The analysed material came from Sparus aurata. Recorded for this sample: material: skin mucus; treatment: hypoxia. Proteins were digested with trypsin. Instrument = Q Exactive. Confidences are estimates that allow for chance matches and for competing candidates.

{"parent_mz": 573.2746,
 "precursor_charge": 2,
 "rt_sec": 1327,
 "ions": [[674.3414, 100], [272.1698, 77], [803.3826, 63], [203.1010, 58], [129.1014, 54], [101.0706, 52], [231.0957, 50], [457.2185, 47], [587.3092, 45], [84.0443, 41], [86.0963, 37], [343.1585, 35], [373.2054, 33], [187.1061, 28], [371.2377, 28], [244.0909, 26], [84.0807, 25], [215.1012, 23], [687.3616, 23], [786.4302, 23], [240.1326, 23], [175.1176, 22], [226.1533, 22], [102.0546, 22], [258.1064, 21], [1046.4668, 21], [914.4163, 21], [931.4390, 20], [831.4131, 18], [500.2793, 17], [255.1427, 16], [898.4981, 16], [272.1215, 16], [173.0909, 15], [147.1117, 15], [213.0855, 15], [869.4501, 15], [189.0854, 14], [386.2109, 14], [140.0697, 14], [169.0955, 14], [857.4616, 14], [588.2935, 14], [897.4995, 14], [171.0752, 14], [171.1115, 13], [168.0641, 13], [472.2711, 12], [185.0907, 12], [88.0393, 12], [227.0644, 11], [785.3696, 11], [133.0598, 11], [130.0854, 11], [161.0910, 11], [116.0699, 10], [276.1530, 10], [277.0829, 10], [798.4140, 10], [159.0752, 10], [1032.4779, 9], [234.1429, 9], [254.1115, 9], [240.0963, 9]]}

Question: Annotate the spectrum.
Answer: 175.1176 y(1) +R | 272.1698 y(2) +P | 371.2377 y(3) +V | 500.2793 y(4) +E | 587.3092 y(5) +S | 674.3414 y(6) +S | 803.3826 y(7) +E | 931.4390 y(8) +Q | 1046.4668 y(9) +D | 215.1012 b(2) +VD | 343.1585 b(3) +Q | 255.1427 y(2)-NH3 | 785.3696 y(7)-H2O | 914.4163 y(8)-NH3 | 457.2185 y(8)-H2O^2 | 187.1061 a(2) | 84.0443 imm. E-H2O | 88.0393 imm. D | 101.0706 imm. Q | 102.0546 imm. E

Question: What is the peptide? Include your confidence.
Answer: VDQESSEVPR (confident)

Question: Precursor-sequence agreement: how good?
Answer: The m/z calculates to 573.2753, so the error is -1.2 ppm.

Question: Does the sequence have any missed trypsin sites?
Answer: None were missed.

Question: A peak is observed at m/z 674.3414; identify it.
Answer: What appears at m/z 674.3414 is y(6), namely the last 6 residues (SSEVPR), charge 1+.

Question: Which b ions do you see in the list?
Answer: b2 and b3.